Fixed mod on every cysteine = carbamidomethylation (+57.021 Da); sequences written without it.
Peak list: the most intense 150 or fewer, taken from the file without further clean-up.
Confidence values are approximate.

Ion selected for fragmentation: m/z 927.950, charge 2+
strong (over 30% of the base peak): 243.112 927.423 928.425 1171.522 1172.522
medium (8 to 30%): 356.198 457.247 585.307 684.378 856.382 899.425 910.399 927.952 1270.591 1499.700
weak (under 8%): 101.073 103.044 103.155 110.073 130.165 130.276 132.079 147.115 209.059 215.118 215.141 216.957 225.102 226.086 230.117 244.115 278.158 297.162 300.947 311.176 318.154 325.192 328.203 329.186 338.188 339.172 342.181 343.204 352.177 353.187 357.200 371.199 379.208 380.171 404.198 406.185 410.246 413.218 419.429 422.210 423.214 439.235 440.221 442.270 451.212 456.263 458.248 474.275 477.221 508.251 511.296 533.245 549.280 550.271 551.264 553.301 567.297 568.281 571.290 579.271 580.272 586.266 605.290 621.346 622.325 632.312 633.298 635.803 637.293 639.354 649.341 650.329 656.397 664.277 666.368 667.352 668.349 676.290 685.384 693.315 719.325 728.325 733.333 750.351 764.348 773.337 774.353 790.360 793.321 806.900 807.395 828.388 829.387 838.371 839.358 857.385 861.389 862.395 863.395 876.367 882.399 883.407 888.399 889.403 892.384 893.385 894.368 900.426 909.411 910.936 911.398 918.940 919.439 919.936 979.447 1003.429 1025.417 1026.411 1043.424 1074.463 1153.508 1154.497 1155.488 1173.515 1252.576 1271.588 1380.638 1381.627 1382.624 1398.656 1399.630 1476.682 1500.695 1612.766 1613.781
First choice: NQLTQVPADNHEETMK
Assignment confidence: very strong
Modifications: none
Formula: C76H123N23O29S
Source protein: LemA family protein (CKN69_08960, A0A2R7ZW57)
Stretches of unproven order: N1-Q2
Assigned peaks: [(101.073, "immonium Q"), (110.073, "immonium H"), (147.115, "y1"), (215.118, "a2"), (215.141, "int LT"), (225.102, "b2-H2O"), (226.086, "b2-NH3"), (230.117, "int TQ"), (243.112, "b2"), (244.115, "b2 iso1"), (278.158, "y2"), (311.176, "int TQV-H2O"), (325.192, "int QVP"), (328.203, "a3"), (329.186, "int TQV"), (338.188, "b3-H2O"), (339.172, "b3-NH3"), (343.204, "int QLT"), (356.198, "b3"), (357.200, "b3 iso1"), (379.208, "y3"), (439.235, "b4-H2O"), (440.221, "b4-NH3"), (442.270, "int LTQV"), (457.247, "b4"), (458.248, "b4 iso1"), (508.251, "y4"), (567.297, "b5-H2O"), (568.281, "b5-NH3"), (585.307, "b5"), (586.266, "y10++"), (635.803, "y11++"), (637.293, "y5"), (664.277, "int PADNHE"), (666.368, "b6-H2O"), (667.352, "b6-NH3"), (668.349, "b6-NH3 iso1"), (684.378, "b6"), (685.384, "b6 iso1"), (750.351, "y13++"), (774.353, "y6"), (806.900, "y14++"), (807.395, "y14++ iso1"), (888.399, "y7"), (889.403, "y7 iso1"), (918.940, "prec-H2O++"), (919.439, "prec-NH3++"), (919.936, "prec-NH3++ iso1"), (927.952, "prec++"), (1003.429, "y8"), (1074.463, "y9"), (1153.508, "y10-H2O"), (1154.497, "y10-NH3"), (1171.522, "y10"), (1172.522, "y10 iso1"), (1173.515, "y10 iso2"), (1252.576, "y11-H2O"), (1270.591, "y11"), (1271.588, "y11 iso1"), (1380.638, "y12-H2O"), (1381.627, "y12-NH3"), (1382.624, "y12-NH3 iso1"), (1398.656, "y12"), (1476.682, "b13"), (1499.700, "y13"), (1500.695, "y13 iso1")]

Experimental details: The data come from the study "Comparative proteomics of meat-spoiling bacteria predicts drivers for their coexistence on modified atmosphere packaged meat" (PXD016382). Conditions of this sample: material: bacterial cells; medium: meat simulation medium; time: exponential growth phase. Proteins were subjected to digestion with trypsin. Setup: Q Exactive HF-X, HCD.